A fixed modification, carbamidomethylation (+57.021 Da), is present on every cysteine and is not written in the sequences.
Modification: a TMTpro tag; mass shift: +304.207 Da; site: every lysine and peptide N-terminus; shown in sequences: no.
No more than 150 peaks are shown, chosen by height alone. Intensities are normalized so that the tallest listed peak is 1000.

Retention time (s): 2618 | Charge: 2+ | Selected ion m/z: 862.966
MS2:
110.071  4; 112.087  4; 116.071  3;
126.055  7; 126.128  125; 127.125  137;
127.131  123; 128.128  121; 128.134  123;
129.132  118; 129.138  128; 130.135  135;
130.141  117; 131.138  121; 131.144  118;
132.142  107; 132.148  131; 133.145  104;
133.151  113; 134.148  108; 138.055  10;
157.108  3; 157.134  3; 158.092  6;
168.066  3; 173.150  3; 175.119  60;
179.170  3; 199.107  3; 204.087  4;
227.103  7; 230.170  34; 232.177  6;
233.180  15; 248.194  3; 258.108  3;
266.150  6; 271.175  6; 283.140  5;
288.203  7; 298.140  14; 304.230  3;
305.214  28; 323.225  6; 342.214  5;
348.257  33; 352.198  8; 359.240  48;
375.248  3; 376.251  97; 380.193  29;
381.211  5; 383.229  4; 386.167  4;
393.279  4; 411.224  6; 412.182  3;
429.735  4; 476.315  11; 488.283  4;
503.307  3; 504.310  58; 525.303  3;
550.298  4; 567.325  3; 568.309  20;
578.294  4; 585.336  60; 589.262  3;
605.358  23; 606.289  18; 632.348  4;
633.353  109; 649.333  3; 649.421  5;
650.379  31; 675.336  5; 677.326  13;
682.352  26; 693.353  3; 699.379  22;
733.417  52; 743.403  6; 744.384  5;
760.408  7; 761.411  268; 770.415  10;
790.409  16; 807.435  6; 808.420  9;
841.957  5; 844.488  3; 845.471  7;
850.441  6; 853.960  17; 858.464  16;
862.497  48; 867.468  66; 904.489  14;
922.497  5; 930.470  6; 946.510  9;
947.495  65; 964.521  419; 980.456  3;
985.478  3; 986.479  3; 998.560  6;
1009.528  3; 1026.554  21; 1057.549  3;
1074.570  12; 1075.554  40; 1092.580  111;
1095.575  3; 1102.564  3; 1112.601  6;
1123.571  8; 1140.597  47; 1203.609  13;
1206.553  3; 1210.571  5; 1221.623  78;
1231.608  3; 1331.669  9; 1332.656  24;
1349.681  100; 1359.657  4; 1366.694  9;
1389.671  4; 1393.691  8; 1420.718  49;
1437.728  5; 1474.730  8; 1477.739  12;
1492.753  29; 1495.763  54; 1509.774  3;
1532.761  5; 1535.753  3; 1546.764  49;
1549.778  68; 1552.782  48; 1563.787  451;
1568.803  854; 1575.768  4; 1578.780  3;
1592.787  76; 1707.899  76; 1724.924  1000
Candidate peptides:
1) AQEQPPANPEALR | almost certain, 99%
Modified residues: only the fixed ones; Formula: C68[13C]7H122N20[15N]2O24; Share of listed intensity explained: 70%; Backbone bonds with an ion: 12 of 12; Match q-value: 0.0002; Protein match: Proline dehydrogenase (Prodh, F1MAR6); Protein positions: 52-64; Taxon: Rattus norvegicus; Measured neutral mass: 1723.917 Da
Explained peaks: 175.119 y1, 288.203 y2, 359.240 y3, 488.283 y4, 585.336 y5, 699.379 y6, 770.415 y7, 867.468 y8, 964.521 y9, 1092.580 y10, 1221.623 y11, 1349.681 y12, 376.251 b1, 504.310 b2, 633.353 b3, 761.411 b4, 858.464 b5, 1026.554 b7, 1140.597 b8, 1366.694 b10, 1437.728 b11, 157.108 y1-H2O, 158.092 y1-NH3, 271.175 y2-NH3, 342.214 y3-NH3, 567.325 y5-H2O, 568.309 y5-NH3, 682.352 y6-NH3, 850.441 y8-NH3, 946.510 y9-H2O, 947.495 y9-NH3, 1074.570 y10-H2O, 1075.554 y10-NH3, 1203.609 y11-H2O, 1331.669 y12-H2O, 1332.656 y12-NH3, 743.403 b4-H2O, 744.384 b4-NH3, 1009.528 b7-NH3, 1123.571 b8-NH3, 348.257 a1, 476.315 a2, 605.358 a3, 733.417 a4, 998.560 a7, 1112.601 a8, 853.960 parent-H2O^2, 1724.924 parent, 266.150 internal PPA, 283.140 internal PAN, 298.140 internal PEA, 380.193 internal PPAN, 386.167 internal QEQ, 411.224 internal PEAL, 412.182 internal ANPE, 606.289 internal PPANPE, 112.087 Imm-R-NH3, 305.214 cleaved tag, 126.128 tag reporter, 127.125 tag reporter, 127.131 tag reporter, 128.128 tag reporter, 128.134 tag reporter, 129.132 tag reporter, 129.138 tag reporter, 130.135 tag reporter, 130.141 tag reporter, 131.138 tag reporter, 131.144 tag reporter, 132.142 tag reporter, 132.148 tag reporter, 133.145 tag reporter, 133.151 tag reporter, 134.148 tag reporter

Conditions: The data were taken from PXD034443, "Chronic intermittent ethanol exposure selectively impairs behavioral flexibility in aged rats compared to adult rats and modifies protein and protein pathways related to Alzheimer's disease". Organism(s): Rattus norvegicus. Sample conditions: material: hippocampus; time: young adult (8 weeks old at start); tmt mix: ethanol gavage and water gavage rats; fraction: 10. Protease: trypsin. Acquisition instrument: Q Exactive HF.